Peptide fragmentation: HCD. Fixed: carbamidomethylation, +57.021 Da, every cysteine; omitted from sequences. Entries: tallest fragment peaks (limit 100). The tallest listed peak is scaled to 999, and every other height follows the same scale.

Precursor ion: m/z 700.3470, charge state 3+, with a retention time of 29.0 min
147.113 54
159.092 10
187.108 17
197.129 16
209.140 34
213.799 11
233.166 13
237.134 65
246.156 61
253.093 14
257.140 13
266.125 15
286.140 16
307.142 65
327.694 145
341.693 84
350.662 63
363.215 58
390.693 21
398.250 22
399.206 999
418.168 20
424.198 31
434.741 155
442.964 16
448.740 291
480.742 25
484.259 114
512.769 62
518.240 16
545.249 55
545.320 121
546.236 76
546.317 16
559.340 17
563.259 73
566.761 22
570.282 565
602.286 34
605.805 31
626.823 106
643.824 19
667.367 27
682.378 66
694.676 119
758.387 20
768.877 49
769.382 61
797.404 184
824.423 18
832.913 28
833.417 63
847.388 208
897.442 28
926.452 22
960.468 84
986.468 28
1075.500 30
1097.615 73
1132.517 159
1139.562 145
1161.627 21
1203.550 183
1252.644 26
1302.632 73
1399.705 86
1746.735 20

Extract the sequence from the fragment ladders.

The precursor sits at m/z 700.3470 with charge 3+, so the neutral mass is 2098.019 Da.

For the y series, read from the C-terminus and start from water plus a proton (19.018):
y1 147.113: +128.095 = K
y2 307.142: +160.029 = C(+57.02)
y4 563.259: +256.117 = a gap consistent with Q + Q
y6 847.388: +284.129 = tentatively F + H, order unknown
y7 960.468: +113.080 = L/I
y8 1075.500: +115.032 = D
y9 1132.517: +57.017 = G
y10 1203.550: +71.033 = A
y11 1302.632: +99.082 = V
From the last y ion up to MH+: 796.39 = a gap that this step does not resolve

b series, reading in from the N-terminus, initial value a proton (1.007):
b(n) 398.250: +397.243 = a gap that this step does not resolve
b(n) 545.320: +147.070 = F
b(n) 682.378: +137.058 = H
b(n) 797.404: +115.026 = D
b(n) 1139.562: +342.158 = a gap that this step does not resolve
b(n) 1252.644: +113.082 = L/I
b(n) 1399.705: +147.061 = F

Across the two ladders, b 1399.705 to the complement of y 563.259: 137.07 = H

These singly charged ions give only part of the sequence: [gap 397.243]FHDVAGDLFH[gap 256.117]CK. Read L as L or I.

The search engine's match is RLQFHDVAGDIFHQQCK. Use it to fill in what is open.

- RLQ: calculated 397.244, observed 397.243
- QQ: calculated 256.117, observed 256.117
The whole peptide comes to 2098.017 Da, against 2098.019 measured.

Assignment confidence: very high, 99%
Annotation: 399.206 b_6²⁺ | 570.282 b_10²⁺ | 448.740 b_7²⁺ | 847.388 y_6 | 797.404 b_6 | 1203.550 y_10 | 1132.517 y_9 | 1139.562 b_10 | 545.320 b_4 | 694.676 precursor-NH3³⁺ | 484.259 b_8²⁺ | 626.823 b_11²⁺ | 1399.705 b_12 | 341.693 b_5²⁺ | 960.468 y_7 | 546.236 y_4-NH3 | 563.259 y_4 | 1302.632 y_11 | 682.378 b_5 | 307.142 y_2 | 350.662 y_5²⁺ | 512.769 b_9²⁺ | 769.382 b_13²⁺ M+1 | 545.249 y_4-H2O | 147.113 y_1 | 768.877 b_13²⁺ | 602.286 y_10²⁺ | 424.198 y_6²⁺ | 1075.500 y_8 | 832.913 b_14²⁺ | 1252.644 b_11 | 480.742 y_7²⁺ | 566.761 y_9²⁺ | 398.250 b_3 | 390.693 b_6-NH3²⁺ | 418.168 y_3-NH3 | 286.140 internal DVA | 266.125 internal HQ | 253.093 internal HD